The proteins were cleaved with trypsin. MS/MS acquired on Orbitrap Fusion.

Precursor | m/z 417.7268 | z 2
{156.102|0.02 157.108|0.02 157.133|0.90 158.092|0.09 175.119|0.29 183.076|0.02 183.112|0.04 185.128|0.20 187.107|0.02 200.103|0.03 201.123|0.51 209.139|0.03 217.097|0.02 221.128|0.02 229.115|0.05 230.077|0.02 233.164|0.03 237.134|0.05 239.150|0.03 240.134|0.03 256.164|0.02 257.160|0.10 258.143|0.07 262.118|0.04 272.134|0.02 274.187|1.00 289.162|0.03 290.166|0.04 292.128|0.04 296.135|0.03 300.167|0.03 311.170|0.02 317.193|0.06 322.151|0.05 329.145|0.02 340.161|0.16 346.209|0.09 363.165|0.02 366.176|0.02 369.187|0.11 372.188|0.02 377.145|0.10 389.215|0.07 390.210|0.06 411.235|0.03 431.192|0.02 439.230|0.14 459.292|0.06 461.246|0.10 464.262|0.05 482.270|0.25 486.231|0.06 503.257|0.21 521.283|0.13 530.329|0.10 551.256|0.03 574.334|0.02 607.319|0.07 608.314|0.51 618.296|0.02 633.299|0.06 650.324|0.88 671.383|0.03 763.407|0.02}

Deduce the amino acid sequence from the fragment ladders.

Precursor neutral mass is 833.439 Da (m/z 417.7268, charge state 2+).

y series read C-terminus first; origin at water plus a proton (19.018):
y1 175.119: +156.101 = R
y2 274.187: +99.068 = V
y3 389.215: +115.028 = D
y4 503.257: +114.042 = N
y5 650.324: +147.067 = F
y6 763.407: +113.083 = L/I
From the last y ion up to MH+: 71.04 = A

It matches AIFNDVR, which is 833.440 Da by calculation. The masses do not tell L from I, so that choice is not read from the ladders.

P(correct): 0.99
Ions assigned: y2 at 274.187, a2 at 157.133, y5 at 650.324, y1 at 175.119, y4 at 503.257, b2 at 185.128, internal FND at 377.145, y2-NH3 at 257.160, y1-NH3 at 158.092, y3 at 389.215, y4-NH3 at 486.231, y5-NH3 at 633.299, internal FN at 262.118, y3-NH3 at 372.188, y1-H2O at 157.108, y6 at 763.407, internal ND at 230.077, internal NDV at 329.145